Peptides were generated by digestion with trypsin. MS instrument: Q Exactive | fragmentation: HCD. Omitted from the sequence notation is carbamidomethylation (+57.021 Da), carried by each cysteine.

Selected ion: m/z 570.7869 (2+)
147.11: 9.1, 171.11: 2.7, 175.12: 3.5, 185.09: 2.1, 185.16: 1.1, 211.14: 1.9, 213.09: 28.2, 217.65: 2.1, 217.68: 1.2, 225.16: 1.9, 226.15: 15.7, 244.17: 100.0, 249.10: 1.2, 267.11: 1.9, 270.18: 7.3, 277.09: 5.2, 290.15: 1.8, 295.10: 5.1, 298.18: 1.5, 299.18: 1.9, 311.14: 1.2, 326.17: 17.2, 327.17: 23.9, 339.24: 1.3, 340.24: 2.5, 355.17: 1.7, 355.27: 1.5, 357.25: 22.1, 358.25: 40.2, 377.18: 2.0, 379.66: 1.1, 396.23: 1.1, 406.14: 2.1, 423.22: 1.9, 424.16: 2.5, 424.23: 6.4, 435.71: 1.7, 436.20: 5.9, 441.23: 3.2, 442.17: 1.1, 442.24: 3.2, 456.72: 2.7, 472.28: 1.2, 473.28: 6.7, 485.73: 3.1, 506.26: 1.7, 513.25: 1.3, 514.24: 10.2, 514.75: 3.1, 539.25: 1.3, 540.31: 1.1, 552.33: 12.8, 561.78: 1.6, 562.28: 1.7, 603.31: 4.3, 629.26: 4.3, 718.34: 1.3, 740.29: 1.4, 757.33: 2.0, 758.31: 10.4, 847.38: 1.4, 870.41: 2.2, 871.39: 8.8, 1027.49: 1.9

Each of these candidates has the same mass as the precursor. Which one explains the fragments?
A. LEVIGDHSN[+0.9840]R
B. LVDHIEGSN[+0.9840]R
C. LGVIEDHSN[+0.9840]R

C, sequence LGVIEDHSN[+0.9840]R. b and y ion matches: 6 for A, 5 for B and 13 for C.

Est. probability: 0.98
Fragment assignments:
| m/z | ion |
|---|---|
| 175.12 | y1 |
| 290.15 | y2 |
| 377.18 | y3 |
| 514.24 | y4 |
| 629.26 | y5 |
| 758.31 | y6 |
| 379.66 | y6++ |
| 871.39 | y7 |
| 436.20 | y7++ |
| 485.73 | y8++ |
| 1027.49 | y9 |
| 171.11 | b2 |
| 270.18 | b3 |
| 740.29 | y6-H2O |
| 561.78 | precursor-H2O++ |
| 562.28 | precursor-H2O++ iso1 |